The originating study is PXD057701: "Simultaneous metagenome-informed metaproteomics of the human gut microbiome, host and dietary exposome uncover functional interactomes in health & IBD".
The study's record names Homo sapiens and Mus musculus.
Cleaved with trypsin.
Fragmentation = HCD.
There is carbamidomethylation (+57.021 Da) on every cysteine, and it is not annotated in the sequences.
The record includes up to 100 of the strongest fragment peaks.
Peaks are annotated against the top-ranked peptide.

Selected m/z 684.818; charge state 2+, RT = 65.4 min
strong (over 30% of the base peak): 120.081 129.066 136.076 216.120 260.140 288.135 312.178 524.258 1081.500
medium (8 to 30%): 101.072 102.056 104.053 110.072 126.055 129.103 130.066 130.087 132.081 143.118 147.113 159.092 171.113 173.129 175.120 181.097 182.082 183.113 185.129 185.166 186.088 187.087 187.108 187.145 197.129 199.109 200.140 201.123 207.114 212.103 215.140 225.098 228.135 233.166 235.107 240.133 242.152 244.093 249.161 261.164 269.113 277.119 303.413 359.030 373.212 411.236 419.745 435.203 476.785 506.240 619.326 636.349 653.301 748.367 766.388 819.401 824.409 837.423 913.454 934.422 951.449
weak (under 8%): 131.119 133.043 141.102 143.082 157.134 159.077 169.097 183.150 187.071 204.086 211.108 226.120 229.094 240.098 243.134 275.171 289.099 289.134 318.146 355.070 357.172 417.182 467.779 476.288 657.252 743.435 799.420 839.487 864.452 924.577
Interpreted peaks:
y1+ +K 147.113
y2+ +Q 275.171
y4+ +AC 506.240
y5+ +L 619.326
y6+ +E 748.367
y7+ +A 819.401
y9+ +FD 1081.500
b2+ +TW 288.135
b3+ +F 435.203
y1-H2O+ 129.103
y1-NH3+ 130.087
a2+ 260.140
Q immonium 101.072
E immonium 102.056
F immonium 120.081
C(cam) immonium 133.043
W immonium 159.092
Rank 1: TWFDAELACQK (confidence 0.99)
Matched intensity: 32%
Species: Mus musculus
Neutral mass: 1367.621 Da
Order taken from the database: T1-W2, A8-C9